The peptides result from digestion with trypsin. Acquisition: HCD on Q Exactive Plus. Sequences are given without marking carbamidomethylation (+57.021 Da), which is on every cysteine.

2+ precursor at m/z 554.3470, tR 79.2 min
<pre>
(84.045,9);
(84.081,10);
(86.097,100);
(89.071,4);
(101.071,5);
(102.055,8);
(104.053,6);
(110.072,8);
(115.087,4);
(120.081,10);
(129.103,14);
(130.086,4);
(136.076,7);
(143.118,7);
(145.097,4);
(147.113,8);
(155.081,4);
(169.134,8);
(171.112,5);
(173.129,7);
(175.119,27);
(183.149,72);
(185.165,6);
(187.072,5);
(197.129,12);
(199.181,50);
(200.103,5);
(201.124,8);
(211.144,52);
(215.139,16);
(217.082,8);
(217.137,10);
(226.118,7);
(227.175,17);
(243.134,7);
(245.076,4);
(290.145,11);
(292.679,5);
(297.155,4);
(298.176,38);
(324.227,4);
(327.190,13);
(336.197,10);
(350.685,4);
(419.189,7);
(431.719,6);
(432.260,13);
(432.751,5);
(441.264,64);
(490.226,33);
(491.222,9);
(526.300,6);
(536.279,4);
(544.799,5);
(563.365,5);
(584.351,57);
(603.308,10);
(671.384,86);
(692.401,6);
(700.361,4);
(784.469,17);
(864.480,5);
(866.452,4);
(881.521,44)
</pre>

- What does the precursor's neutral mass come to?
  Take the m/z, subtract 1.00728, multiply what remains by 2, and you get 1106.679 Da.

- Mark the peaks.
  y1 at 175.119, y6 at 584.351, y6²⁺ at 292.679, y7 at 671.384, y7²⁺ at 336.197, y8 at 784.469, y9 at 881.521, y9²⁺ at 441.264, b2 at 227.175, b3 at 324.227, y7-H2O²⁺ at 327.190, y9-H2O²⁺ at 432.260, y9-NH3²⁺ at 432.751, a2 at 199.181, GL-CO internal at 143.118, GL internal at 171.112, LS-CO internal at 173.129, LP-CO internal at 183.149, LS internal at 201.124, LP internal at 211.144, PAG internal at 226.118, PLS internal at 298.176, imm L/I at 86.097

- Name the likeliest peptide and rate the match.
    LLPLSPAGLAR - secure, 99%
Looks chimeric with: DESIRLDKPVMLGGPLAEDR (4+), giving b2 at 245.076, y2 at 290.145, y3 at 419.189, y4 at 490.226, y5 at 603.308, y6 at 700.361